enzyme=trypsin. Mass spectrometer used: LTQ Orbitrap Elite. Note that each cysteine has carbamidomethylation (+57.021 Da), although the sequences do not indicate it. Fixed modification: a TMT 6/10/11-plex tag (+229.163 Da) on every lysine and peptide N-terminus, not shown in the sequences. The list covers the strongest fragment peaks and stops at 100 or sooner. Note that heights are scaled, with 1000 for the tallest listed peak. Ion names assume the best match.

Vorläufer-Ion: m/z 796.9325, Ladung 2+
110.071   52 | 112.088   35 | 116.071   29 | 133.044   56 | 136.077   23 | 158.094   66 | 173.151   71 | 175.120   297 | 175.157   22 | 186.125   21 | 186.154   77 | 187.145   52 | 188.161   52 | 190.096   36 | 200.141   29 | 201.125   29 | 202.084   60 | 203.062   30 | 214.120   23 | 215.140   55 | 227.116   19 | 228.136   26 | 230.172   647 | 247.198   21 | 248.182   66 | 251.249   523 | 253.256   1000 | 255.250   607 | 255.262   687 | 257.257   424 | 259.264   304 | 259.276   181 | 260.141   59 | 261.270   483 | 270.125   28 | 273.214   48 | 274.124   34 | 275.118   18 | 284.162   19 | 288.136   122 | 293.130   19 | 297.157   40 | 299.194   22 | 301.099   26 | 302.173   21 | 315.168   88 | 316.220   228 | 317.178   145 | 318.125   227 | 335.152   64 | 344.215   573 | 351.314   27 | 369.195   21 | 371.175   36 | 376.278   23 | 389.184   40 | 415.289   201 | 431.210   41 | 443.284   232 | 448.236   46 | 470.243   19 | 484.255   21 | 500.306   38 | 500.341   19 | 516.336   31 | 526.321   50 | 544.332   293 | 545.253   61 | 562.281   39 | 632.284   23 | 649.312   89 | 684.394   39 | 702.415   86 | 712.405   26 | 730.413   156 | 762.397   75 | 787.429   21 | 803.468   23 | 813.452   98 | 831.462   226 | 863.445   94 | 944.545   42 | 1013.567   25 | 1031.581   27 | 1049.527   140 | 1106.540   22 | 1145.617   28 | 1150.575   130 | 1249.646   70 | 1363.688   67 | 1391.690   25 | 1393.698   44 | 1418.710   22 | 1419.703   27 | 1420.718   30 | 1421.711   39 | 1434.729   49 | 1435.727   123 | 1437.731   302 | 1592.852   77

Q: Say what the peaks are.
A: 175.120 y(1)+, 335.152 y(2)+, 448.236 y(3)+, 562.281 y(4)+, 649.312 y(5)+, 762.397 y(6)+, 863.445 y(7)+, 1049.527 y(8)+, 1150.575 y(9)+, 1249.646 y(10)+, 344.215 b(1)+, 443.284 b(2)+, 544.332 b(3)+, 730.413 b(4)+, 831.462 b(5)+, 944.545 b(6)+, 1031.581 b(7)+, 1145.617 b(8)+, 158.094 y(1)-NH3+, 318.125 y(2)-NH3+, 431.210 y(3)-NH3+, 545.253 y(4)-NH3+, 632.284 y(5)-NH3+, 526.321 b(3)-H2O+, 712.405 b(4)-H2O+, 813.452 b(5)-H2O+, 1013.567 b(7)-H2O+, 316.220 a(1)+, 415.289 a(2)+, 516.336 a(3)+, 702.415 a(4)+, 803.468 a(5)+, 1592.852 prec+, 284.162 internal-TLS-H2O, 297.157 internal-LSN-H2O, 302.173 internal-TLS, 315.168 internal-LSN, 371.175 internal-TWT-H2O, 389.184 internal-TWT, 112.088 R-NH3 immonium, 133.044 C(cam) immonium, 230.172 whole tag

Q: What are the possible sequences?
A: {"NVTWTLSNLCR": 0.99}

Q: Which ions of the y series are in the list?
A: y1, y2, y3, y4, y5, y6, y7, y8, y9 and y10.

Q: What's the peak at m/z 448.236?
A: The m/z 448.236 peak is y(3)+, meaning the last 3 residues (LCR), charge 1+.

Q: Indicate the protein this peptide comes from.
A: Importin subunit alpha (MGAL_10B076265, A0A8B6CGX8), residues 218 to 228.